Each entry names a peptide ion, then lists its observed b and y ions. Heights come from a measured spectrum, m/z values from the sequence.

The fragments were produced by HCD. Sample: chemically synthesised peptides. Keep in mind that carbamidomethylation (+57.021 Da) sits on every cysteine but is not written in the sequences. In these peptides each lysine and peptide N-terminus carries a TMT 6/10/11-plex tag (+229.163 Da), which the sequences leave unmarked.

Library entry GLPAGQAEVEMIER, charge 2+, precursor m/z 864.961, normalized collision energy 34
mz[175.119]=320 y1
mz[287.192]=450 b1
mz[304.162]=40 y2
mz[400.276]=999 b2
mz[417.246]=30 y3
mz[497.328]=30 b3
mz[548.286]=190 y4
mz[568.366]=110 b4
mz[625.387]=40 b5
mz[665.327]=90 y12++
mz[677.329]=40 y5
mz[721.869]=20 y13++
mz[753.446]=120 b6
mz[776.397]=140 y6
mz[824.483]=80 b7
mz[905.440]=50 y7
mz[953.525]=160 b8
mz[976.477]=80 y8
mz[1052.594]=70 b9
mz[1104.535]=30 y9
mz[1161.557]=130 y10
mz[1181.636]=130 b10
mz[1232.594]=60 y11
mz[1312.677]=110 b11
mz[1329.647]=859 y12
mz[1425.761]=30 b12
mz[1442.731]=40 y13
mz[1554.803]=60 b13

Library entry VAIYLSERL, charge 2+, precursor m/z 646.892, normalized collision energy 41
mz[132.102]=50 y1
mz[288.203]=330 y2
mz[329.239]=599 b1
mz[400.276]=789 b2
mz[417.246]=50 y3
mz[447.258]=20 y7++
mz[504.278]=130 y4
mz[513.360]=999 b3
mz[581.345]=90 b8++
mz[617.362]=100 y5
mz[676.423]=889 b4
mz[780.425]=240 y6
mz[789.507]=260 b5
mz[876.539]=130 b6
mz[893.509]=120 y7
mz[964.546]=280 y8

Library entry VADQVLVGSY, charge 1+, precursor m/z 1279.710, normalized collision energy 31
mz[329.239]=140 b1
mz[400.276]=100 b2
mz[515.303]=629 b3
mz[643.361]=679 b4
mz[742.430]=889 b5
mz[855.514]=999 b6
mz[954.582]=470 b7
mz[1011.604]=150 b8
mz[1098.636]=70 b9

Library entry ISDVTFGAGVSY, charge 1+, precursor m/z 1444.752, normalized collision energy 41
mz[182.081]=10 y1
mz[269.113]=10 y2
mz[343.254]=150 b1
mz[430.286]=100 b2
mz[545.313]=999 b3
mz[644.382]=150 b4
mz[745.429]=110 b5
mz[892.498]=30 b6
mz[949.519]=70 b7
mz[1020.556]=20 b8
mz[1077.578]=10 b9

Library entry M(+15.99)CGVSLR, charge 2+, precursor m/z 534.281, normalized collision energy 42
mz[175.119]=999 y1
mz[288.203]=90 y2
mz[375.235]=60 y3
mz[377.206]=30 b1
mz[474.303]=30 y4
mz[531.325]=290 y5
mz[537.236]=20 b2
mz[594.258]=60 b3
mz[691.356]=210 y6
mz[693.326]=40 b4
mz[780.358]=40 b5